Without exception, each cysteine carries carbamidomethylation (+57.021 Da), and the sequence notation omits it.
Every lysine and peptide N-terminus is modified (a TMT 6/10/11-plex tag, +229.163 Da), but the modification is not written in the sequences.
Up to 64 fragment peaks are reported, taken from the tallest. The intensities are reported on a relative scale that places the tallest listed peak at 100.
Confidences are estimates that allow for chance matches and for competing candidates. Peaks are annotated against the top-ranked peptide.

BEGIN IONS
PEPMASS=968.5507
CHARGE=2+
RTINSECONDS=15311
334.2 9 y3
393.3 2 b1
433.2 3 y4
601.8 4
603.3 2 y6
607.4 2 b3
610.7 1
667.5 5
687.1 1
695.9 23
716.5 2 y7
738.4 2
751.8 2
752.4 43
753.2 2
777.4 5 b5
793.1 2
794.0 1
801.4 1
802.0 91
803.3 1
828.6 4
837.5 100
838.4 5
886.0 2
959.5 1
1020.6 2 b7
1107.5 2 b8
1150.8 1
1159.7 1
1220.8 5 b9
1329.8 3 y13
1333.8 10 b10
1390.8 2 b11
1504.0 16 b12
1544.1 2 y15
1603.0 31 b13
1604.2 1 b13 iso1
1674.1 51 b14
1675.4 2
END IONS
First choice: YTIGLNESLLGIVAPF
Confidence in the match: very strong, 99%
Not ruled out: n/a
Molecular formula: C89[13C]4H147N18[15N]O25
Calculated monoisotopic mass: 1935.0920 Da
Precursor error: -2.7 ppm
Bonds covered: 11 of 15
Peptide ends: one end was not made by the enzyme

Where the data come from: The analysed material came from Rattus norvegicus. Sample conditions: strain: Han Wistar (RjHan:WI); time: 12 weeks on diet; diet: CDAA and CSAA animals mixed in one TMT plex. Protease for the digest: trypsin. The instrument was Orbitrap Fusion Lumos, and the fragmentation method was CID. Fragments were measured at unit resolution, so match them within 0.5 m/z.